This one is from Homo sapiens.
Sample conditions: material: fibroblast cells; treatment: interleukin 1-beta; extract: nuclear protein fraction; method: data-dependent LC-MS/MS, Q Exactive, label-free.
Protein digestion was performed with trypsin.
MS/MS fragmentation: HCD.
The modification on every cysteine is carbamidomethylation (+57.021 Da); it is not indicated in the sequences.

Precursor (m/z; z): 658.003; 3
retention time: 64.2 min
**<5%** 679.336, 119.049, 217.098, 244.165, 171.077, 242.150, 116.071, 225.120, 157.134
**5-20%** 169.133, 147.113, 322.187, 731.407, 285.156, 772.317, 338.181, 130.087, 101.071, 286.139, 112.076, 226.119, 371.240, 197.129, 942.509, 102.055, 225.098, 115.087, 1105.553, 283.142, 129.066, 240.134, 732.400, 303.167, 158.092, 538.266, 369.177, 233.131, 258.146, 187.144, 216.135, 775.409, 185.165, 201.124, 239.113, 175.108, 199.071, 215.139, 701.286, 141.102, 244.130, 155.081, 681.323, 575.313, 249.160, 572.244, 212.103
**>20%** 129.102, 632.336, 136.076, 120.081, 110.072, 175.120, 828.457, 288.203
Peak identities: {"175.120": "y1", "288.203": "y2", "575.313": "y5", "632.336": "y6", "731.407": "y7", "828.457": "y8", "942.509": "y9", "1105.553": "y10", "538.266": "b4", "158.092": "y1-NH3", "244.130": "y4-NH3++", "102.055": "immonium E", "120.081": "immonium F", "136.076": "immonium Y"}
Top hit: FDKFNSKYNPVGASELR (0.99)
Monoisotopic mass: 1970.9850 Da
Bond coverage: 9 of 16
Protein match: AMP deaminase 3 (AMPD3, Q01432)
Organism: Homo sapiens
Precursor neutral mass: 1970.987 Da
Residues whose order the peaks leave open: F1-F4, N5-K7, A13-E15